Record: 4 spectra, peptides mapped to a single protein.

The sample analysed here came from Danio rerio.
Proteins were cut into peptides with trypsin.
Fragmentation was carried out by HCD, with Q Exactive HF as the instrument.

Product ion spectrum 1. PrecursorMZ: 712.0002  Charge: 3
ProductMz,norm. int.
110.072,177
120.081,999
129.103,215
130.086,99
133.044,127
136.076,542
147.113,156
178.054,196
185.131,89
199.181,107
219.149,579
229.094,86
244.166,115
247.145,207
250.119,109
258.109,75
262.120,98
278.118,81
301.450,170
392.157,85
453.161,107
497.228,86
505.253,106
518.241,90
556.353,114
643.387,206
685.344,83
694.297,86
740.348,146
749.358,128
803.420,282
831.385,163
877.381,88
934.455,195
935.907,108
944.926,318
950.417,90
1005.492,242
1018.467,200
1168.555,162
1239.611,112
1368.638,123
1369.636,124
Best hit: VFNNYQEAYAMC[+57.0215]SGVRPK [almost certain]
Fragment ions: 120.08 = Imm-F, 129.10 = y1-H2O, 130.09 = y1-NH3, 133.04 = Imm-C(cam), 136.08 = Imm-Y, 147.11 = y1, 219.15 = a2, 229.09 = int NN, 244.17 = y2, 247.15 = b2, 258.11 = int QE, 262.12 = int FN, 392.16 = int NNY, 556.35 = y5, 643.39 = y6, 740.35 = y13-NH3 2+, 803.42 = y7, 877.38 = b7-H2O, 934.46 = y8, 935.91 = y16-NH3 2+, 1005.49 = y9, 1168.56 = y10, 1239.61 = y11, 1368.64 = y12, 1369.64 = y12 isotope

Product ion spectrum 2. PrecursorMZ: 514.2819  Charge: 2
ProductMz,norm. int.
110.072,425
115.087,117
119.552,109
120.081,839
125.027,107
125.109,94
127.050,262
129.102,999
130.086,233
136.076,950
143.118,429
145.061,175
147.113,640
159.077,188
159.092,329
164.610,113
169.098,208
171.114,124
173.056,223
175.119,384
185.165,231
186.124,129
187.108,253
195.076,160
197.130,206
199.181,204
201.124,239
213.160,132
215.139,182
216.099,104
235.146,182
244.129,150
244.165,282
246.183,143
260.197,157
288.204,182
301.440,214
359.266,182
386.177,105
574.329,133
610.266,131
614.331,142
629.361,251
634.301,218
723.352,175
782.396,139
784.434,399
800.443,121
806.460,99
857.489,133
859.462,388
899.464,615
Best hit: KDGLYYLR [highly likely]
Fragment ions: 136.08 = Imm-Y, 175.12 = y1, 244.13 = b2, 288.20 = y2, 614.33 = y4, 784.43 = y6, 899.46 = y7

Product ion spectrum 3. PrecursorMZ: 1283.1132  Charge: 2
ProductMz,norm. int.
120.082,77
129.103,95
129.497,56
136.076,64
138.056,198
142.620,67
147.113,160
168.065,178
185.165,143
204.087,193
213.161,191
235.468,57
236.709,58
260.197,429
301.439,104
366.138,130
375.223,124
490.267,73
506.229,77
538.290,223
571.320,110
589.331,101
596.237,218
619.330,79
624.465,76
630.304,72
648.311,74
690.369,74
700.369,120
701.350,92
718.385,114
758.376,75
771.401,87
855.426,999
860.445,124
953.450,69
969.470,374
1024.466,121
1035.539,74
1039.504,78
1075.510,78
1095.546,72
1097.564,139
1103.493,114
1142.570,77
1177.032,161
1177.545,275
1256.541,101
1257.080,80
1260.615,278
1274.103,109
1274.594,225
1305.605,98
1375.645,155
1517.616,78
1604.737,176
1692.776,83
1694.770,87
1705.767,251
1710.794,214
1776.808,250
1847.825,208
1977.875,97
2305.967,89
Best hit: VLFGTAEAATNDDYKNPGYYDIK [almost certain]
Fragment ions: 120.08 = Imm-F, 129.10 = y1-H2O, 136.08 = Imm-Y, 147.11 = y1, 185.17 = a2, 213.16 = b2, 260.20 = y2, 375.22 = y3, 538.29 = y4, 571.32 = b6-H2O, 589.33 = b6, 596.24 = int PGYYD, 700.37 = b7-H2O, 701.35 = y5, 718.39 = b7, 758.38 = y6, 771.40 = b8-H2O, 855.43 = y7, 860.45 = b9, 969.47 = y8, 1024.47 = y18 2+, 1097.56 = y9, 1103.49 = y20 2+, 1177.03 = y21 2+, 1260.62 = y10, 1274.10 = precursor-H2O 2+, 1274.59 = precursor-NH3 2+, 1305.61 = b13, 1375.65 = y11, 1604.74 = y13, 1692.78 = b16-H2O, 1705.77 = y14, 1710.79 = b16, 1776.81 = y15, 1847.83 = y16

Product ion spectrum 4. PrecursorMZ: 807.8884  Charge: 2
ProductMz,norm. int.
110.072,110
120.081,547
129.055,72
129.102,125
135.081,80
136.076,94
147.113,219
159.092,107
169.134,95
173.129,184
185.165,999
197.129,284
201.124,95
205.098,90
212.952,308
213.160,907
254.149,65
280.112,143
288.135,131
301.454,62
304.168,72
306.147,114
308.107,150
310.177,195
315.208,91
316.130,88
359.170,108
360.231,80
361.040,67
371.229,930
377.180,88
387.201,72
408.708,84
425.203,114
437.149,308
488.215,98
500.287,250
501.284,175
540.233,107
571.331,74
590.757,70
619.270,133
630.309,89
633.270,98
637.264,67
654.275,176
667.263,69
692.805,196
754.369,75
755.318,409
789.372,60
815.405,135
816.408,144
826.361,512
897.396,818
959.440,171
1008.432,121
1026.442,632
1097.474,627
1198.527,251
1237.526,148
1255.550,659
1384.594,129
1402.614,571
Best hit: VLFGTAEAATNDDYK [almost certain]
Fragment ions: 120.08 = Imm-F, 129.10 = y1-H2O, 136.08 = Imm-Y, 147.11 = y1, 185.17 = a2, 205.10 = int FG, 213.16 = b2, 288.14 = int FGT-H2O, 306.15 = int FGT, 310.18 = y2, 360.23 = b3, 425.20 = y3, 500.29 = b5-H2O, 540.23 = y4, 571.33 = b6-H2O, 590.76 = y11-H2O 2+, 619.27 = y12-H2O 2+, 654.28 = y5, 692.81 = y13-H2O 2+, 755.32 = y6, 826.36 = y7, 897.40 = y8, 1008.43 = y9-H2O, 1026.44 = y9, 1097.47 = y10, 1198.53 = y11, 1237.53 = y12-H2O, 1255.55 = y12, 1384.59 = y13-H2O, 1402.61 = y13

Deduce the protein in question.
Intelectin-1 isoform X1 (itln1, A0AC58JFF1).

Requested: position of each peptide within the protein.
KDGLYYLR (55-62), VLFGTAEAATNDDYK (124-138), VLFGTAEAATNDDYKNPGYYDIK (124-146), VFNNYQEAYAMCSGVRPK (242-259).

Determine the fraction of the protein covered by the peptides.
16% coverage, from 49 of 311 residues.